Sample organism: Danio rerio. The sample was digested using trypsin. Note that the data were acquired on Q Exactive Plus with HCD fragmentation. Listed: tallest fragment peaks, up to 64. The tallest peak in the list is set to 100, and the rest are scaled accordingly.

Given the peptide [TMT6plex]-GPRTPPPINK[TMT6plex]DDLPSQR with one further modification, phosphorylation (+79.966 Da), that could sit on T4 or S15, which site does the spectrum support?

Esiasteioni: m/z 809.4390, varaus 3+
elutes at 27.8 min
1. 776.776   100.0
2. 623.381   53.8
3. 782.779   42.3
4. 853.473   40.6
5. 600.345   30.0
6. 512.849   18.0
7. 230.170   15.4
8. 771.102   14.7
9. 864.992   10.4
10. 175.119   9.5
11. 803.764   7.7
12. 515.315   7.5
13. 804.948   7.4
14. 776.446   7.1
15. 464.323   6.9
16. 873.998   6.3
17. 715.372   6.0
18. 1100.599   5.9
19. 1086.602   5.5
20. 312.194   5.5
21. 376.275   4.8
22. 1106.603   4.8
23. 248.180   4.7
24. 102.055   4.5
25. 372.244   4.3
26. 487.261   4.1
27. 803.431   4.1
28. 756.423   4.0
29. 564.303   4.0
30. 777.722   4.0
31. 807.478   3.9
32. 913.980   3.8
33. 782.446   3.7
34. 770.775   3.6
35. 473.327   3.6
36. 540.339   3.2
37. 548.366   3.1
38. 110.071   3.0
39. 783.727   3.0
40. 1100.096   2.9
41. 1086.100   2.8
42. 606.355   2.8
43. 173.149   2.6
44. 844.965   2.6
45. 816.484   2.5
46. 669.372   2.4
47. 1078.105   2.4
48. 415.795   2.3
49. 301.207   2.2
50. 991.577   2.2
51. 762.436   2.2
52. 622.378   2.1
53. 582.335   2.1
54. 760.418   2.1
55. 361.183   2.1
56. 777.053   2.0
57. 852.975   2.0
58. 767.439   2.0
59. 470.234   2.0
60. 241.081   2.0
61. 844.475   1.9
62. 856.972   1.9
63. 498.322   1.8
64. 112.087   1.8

Take y5 at 600.345, y12++ at 804.948 and y13++ at 853.473: this evidence fits T4 and not S15. T4 is the site: [TMT6plex]-GPRT[Phospho]PPPINK[TMT6plex]DDLPSQR.

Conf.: almost certain
Assignments: 776.776 (parent-H3PO4+++) | 623.381 (b4-H3PO4) | 853.473 (y13++) | 600.345 (y5) | 230.170 (whole tag) | 864.992 (b12-H3PO4++) | 175.119 (y1) | 803.764 (parent-NH3+++) | 804.948 (y12++) | 715.372 (y6) | 312.194 (b4-H3PO4++) | 487.261 (y4) | 803.431 (parent-H2O+++) | 756.423 (y11++) | 807.478 (b11-H3PO4++) | 913.980 (b12++) | 540.339 (b3) | 844.965 (y13-NH3++) | 582.335 (y5-H2O) | 361.183 (b4++) | 470.234 (y4-NH3) | 844.475 (y13-H2O++) | 112.087 (immonium R-NH3)